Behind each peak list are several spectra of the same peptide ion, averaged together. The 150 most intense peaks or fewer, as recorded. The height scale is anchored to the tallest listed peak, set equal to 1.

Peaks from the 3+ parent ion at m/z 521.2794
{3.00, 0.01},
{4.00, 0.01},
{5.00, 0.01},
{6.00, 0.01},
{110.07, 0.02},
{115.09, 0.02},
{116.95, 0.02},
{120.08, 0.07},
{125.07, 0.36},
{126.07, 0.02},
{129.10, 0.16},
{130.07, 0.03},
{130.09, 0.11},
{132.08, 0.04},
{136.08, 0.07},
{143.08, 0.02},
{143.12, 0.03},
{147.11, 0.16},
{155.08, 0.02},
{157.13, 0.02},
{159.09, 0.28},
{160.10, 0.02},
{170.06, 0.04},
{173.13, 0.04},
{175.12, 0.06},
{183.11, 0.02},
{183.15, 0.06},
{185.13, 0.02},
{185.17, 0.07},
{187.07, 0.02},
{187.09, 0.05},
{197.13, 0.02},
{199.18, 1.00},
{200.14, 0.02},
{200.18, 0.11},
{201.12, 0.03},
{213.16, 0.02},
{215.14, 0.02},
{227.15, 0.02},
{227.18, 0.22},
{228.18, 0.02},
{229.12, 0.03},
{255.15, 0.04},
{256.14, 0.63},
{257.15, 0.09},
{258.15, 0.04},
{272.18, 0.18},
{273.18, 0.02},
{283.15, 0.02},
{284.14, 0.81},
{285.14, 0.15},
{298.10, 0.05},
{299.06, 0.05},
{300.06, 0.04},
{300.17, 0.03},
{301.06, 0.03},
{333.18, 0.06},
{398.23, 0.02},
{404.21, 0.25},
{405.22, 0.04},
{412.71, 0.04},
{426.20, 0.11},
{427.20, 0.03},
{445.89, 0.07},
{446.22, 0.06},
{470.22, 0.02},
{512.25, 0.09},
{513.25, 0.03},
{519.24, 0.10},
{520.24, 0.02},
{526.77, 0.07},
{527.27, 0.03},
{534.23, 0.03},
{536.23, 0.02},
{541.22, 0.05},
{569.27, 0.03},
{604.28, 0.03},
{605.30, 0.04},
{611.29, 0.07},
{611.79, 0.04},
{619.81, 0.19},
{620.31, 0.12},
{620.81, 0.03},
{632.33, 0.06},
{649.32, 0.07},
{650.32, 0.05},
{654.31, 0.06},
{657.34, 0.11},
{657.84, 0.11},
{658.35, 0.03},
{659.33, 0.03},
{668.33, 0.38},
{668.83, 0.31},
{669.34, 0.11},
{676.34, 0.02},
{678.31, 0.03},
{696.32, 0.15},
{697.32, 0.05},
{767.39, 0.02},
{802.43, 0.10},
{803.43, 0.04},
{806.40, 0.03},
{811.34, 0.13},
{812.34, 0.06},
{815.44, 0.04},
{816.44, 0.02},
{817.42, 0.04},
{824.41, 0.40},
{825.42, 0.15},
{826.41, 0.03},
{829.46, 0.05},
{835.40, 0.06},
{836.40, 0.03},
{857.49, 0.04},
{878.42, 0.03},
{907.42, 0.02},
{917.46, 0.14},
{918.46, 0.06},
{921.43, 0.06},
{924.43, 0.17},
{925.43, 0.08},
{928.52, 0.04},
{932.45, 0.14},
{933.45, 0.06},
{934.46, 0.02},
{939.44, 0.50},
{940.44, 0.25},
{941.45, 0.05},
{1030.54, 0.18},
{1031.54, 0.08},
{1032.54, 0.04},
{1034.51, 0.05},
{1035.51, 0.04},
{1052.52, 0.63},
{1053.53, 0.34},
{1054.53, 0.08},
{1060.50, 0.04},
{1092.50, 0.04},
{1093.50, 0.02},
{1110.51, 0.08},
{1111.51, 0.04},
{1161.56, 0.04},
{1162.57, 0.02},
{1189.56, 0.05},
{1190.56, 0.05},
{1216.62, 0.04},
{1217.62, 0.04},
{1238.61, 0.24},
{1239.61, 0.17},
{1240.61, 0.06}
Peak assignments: 147.11 y(1) +K, 333.18 y(3) +GE, 404.21 y(4) +A, 541.22 y(5) +D[Cation:Na], 654.31 y(6) +L, 767.39 y(7) +L, 824.41 y(8) +G, 412.71 y(8)^2, 939.44 y(9) +D, 470.22 y(9)^2, 1052.52 y(10) +I, 526.77 y(10)^2, 1238.61 y(11) +W, 619.81 y(11)^2, 668.33 y(12)^2 +P, 445.89 y(12)^3, 227.18 b(2) +LL, 129.10 y(1)-H2O, 130.09 y(1)-NH3, 258.15 y(2)-H2O, 806.40 y(8)-H2O, 921.43 y(9)-H2O, 1034.51 y(10)-H2O, 611.29 y(11)-NH3^2, 659.33 y(12)-H2O^2, 199.18 a(2), 187.07 int GE, 201.12 int ID-CO, 229.12 int ID, 256.14 int PW-CO, 272.18 int WI-CO, 284.14 int PW, 300.17 int WI, 512.25 int PWID, 569.27 int PWIDG, 159.09 immonium W, 160.10 immonium W 13C, 200.18 a(2) 13C, 228.18 b(2) 13C, 257.15 int PW-CO 13C, 273.18 int WI-CO 13C, 285.14 int PW 13C, 405.22 y(4) 13C, 446.22 y(12)^3 13C, 513.25 int PWID 13C, 527.27 y(10)^2 13C, 611.79 y(11)-NH3^2 13C, 620.31 y(11)^2 13C, 620.81 y(11)^2 13C2, 668.83 y(12)^2 13C, 669.34 y(12)^2 13C2, 825.42 y(8) 13C, 826.41 y(8) 13C2, 940.44 y(9) 13C, 941.45 y(9) 13C2, 1035.51 y(10)-H2O 13C, 1053.53 y(10) 13C, 1054.53 y(10) 13C2, 1239.61 y(11) 13C, 1240.61 y(11) 13C2
Top hit: LLPWIDGLLDAGEK and a sodium ion in place of a proton (+21.982 Da), position not fixed by the fragments
Certainty: 99%

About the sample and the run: The biological material was derived from Escherichia coli. Fragmentation type: HCD.